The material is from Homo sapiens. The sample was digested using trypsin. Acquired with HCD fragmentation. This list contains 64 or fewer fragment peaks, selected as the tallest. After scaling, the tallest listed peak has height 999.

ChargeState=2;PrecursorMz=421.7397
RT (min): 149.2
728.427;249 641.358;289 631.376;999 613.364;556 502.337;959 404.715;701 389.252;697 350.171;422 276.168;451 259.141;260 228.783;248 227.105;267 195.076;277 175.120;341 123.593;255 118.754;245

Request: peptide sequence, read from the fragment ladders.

Precursor m/z 421.7397 at 2+ works out to 841.465 Da neutral mass.

y-ion series, C-terminus onward, starting at 19.018 (water plus a proton):
y1 175.120: +156.102 = R
y2 276.168: +101.048 = T
y3 389.252: +113.084 = L/I
y4 502.337: +113.085 = L/I
y5 631.376: +129.039 = E
y6 728.427: +97.051 = P
From the last y ion to the intact peptide (MH+): 114.05 = N

Peptide: NPEIITR | calculated mass: 841.466 Da. Caveat: nothing in these steps tells L from I.

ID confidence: high, 99%
Explained peaks:
* 175.120 = y1+
* 276.168 = y2+
* 389.252 = y3+
* 502.337 = y4+
* 631.376 = y5+
* 728.427 = y6+
* 259.141 = y2-NH3+
* 613.364 = y5-H2O+
* 195.076 = b2-NH3+
* 227.105 = PE internal